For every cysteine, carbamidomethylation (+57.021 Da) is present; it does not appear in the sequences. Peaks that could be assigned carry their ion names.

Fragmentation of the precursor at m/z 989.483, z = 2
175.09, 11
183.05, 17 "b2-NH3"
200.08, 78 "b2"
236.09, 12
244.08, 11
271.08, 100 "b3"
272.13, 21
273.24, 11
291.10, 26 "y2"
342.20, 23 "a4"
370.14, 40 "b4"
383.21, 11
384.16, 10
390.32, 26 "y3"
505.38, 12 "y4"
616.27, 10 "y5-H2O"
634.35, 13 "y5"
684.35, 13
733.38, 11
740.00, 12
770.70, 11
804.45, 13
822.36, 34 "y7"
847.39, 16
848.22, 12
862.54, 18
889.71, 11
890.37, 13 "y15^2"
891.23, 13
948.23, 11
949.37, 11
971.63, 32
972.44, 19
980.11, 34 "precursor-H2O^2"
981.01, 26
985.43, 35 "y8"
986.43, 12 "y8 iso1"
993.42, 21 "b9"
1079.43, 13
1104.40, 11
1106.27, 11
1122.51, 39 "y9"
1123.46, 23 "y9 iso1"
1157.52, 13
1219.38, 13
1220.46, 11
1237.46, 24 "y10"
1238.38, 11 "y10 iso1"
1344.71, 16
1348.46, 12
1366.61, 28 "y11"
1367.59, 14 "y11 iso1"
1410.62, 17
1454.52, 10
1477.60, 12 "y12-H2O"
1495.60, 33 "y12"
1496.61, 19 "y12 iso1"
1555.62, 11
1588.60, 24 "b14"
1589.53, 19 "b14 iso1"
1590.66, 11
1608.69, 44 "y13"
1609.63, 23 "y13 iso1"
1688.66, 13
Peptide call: AQAVLEEDHYGMEDVK[+8.0142]K[+8.0142] [very strong]
Mods: a heavy SILAC label on K16 and a heavy SILAC label on K17
Chemical formula: C72[13C]12H132N18[15N]4O30S
Calculated mass: 1976.9484 Da
Protein: Lon protease homolog, mitochondrial (LONP1, P36776)
Observed mass: 1976.951 Da

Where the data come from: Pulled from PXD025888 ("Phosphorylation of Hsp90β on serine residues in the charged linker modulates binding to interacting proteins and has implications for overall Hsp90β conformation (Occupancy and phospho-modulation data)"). The analysed material came from Homo sapiens. Instrument | Orbitrap Fusion. MS2 resolution: low (0.5 m/z tolerance).